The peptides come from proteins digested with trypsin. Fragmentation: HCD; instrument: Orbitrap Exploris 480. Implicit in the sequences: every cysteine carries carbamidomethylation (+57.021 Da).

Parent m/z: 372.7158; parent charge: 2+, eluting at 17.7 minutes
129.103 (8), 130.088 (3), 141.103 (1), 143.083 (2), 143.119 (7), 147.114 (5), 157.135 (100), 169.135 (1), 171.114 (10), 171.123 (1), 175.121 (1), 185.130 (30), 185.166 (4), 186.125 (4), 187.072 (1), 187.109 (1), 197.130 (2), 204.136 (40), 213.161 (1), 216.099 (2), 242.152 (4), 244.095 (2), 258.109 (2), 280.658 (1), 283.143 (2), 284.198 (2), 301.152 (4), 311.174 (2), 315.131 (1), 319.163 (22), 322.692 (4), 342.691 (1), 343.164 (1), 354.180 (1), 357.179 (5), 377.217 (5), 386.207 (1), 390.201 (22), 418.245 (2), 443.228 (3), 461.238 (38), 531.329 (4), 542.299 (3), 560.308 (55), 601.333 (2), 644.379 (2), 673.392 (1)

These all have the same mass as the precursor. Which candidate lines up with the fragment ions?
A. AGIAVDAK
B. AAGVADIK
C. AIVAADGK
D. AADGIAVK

Answer: C
The b and y ions that match come to 3 for A, 3 for B, 10 for C and 5 for D.

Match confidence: 0.99
Fragment assignments: 147.114 y1; 204.136 y2; 319.163 y3; 390.201 y4; 461.238 y5; 560.308 y6; 280.658 y6++; 673.392 y7; 185.130 b2; 284.198 b3; 129.103 y1-H2O; 130.088 y1-NH3; 186.125 y2-H2O; 187.109 y2-NH3; 301.152 y3-H2O; 443.228 y5-H2O; 542.299 y6-H2O; 157.135 a2; 143.083 internal AA; 143.119 internal VA-CO; 171.114 internal VA; 185.166 internal IV-CO; 187.072 internal AD; 213.161 internal IV; 242.152 internal VAA; 244.095 internal ADG; 258.109 internal AAD; 315.131 internal AADG; 357.179 internal VAAD